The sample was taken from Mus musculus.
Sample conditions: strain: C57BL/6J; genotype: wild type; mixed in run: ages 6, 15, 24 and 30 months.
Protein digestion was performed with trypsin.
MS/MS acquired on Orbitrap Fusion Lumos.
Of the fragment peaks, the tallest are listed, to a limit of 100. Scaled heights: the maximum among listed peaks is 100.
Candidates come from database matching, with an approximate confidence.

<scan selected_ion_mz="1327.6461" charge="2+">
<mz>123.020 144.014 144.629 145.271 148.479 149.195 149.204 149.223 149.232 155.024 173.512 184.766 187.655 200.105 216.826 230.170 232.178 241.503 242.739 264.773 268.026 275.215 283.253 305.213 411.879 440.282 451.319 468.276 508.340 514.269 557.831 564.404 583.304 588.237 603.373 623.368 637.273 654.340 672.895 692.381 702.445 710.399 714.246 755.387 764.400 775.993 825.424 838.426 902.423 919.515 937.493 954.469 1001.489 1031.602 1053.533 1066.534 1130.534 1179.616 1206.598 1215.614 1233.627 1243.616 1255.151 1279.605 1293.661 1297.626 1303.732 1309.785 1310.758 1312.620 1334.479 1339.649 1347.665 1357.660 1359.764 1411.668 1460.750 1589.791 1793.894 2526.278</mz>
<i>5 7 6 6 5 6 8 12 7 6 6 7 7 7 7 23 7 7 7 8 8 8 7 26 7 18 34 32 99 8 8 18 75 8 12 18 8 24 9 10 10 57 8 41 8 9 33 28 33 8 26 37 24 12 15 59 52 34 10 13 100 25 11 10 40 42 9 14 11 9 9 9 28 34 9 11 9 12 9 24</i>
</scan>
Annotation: whole tag 305.213, a1 440.282, y1 451.319, b1 468.276, y2 508.340, b2 583.304, y3 623.368, b3 654.340, y4-H2O 692.381, y4 710.399, b4 755.387, y5 825.424, b5-CH4SO 838.426, b5 902.423, b6-CH4SO 937.493, y6 954.469, b6 1001.489, y7 1053.533, b7-CH4SO 1066.534, b7 1130.534, b8-CH4SO 1179.616, a8 1215.614, y9-CH4SO 1233.627, b8 1243.616, y9-H2O 1279.605, b9-CH4SO 1293.661, y9 1297.626, b9-H2O 1339.649, y10-CH4SO 1347.665, b9 1357.660, y10 1411.668, y11-CH4SO 1460.750, y12-CH4SO 1589.791
First choice: (tmtpro)-YDATM(ox)VEINPM(ox)VEDSDGK(tmtpro) (confidence 99%)
Mods: a TMTpro tag on the N-terminus, oxidation on M5, oxidation on M11 and a TMTpro tag on K18
Calculated mass: 2653.2748 Da
Bond coverage: 16 of 17
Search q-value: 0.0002
Source protein: Succinate--CoA ligase [ADP-forming] subunit beta, mitochondrial (Sucla2, Q9Z2I9)
Taxon: Mus musculus
Measured neutral mass: 2653.278 Da
Order taken from the database: P10-M11